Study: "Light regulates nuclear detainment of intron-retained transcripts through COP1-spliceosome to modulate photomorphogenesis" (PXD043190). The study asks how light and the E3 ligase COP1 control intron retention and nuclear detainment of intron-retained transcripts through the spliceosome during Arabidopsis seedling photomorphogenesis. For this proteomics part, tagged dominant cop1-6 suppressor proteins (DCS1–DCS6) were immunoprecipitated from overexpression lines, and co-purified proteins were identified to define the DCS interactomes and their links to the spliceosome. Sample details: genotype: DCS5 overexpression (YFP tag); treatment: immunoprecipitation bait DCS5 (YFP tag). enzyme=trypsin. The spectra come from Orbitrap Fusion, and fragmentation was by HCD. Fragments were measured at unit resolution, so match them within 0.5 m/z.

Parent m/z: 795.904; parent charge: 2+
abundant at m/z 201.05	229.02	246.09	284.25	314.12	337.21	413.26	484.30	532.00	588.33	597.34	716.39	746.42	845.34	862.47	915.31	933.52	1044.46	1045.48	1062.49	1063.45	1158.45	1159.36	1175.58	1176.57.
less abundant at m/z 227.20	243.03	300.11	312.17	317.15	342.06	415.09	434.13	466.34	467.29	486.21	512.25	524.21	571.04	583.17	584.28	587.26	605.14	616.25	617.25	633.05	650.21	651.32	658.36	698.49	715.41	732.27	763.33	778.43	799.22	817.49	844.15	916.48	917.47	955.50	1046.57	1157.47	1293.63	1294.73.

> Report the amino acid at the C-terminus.
Asparagine, N.

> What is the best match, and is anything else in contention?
{"FDGNSELVAELVALN": "almost certain"}

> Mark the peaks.
246.09: y2; 317.15: y3; 658.36: y6; 434.13: b4; 650.21: b6; 763.33: b7; 862.47: b8; 933.52: b9; 1062.49: b10; 1175.58: b11; 300.11: y3-NH3; 512.25: y5-NH3; 845.34: b8-NH3; 1044.46: b10-H2O; 1045.48: b10-NH3; 1157.47: b11-H2O or y11; 1046.57: b10-NH3+i; 1063.45: b10+i; 1176.57: b11+i

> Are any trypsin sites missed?
Zero missed sites.

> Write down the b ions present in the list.
b4, b6, b7, b8, b9, b10 and b11.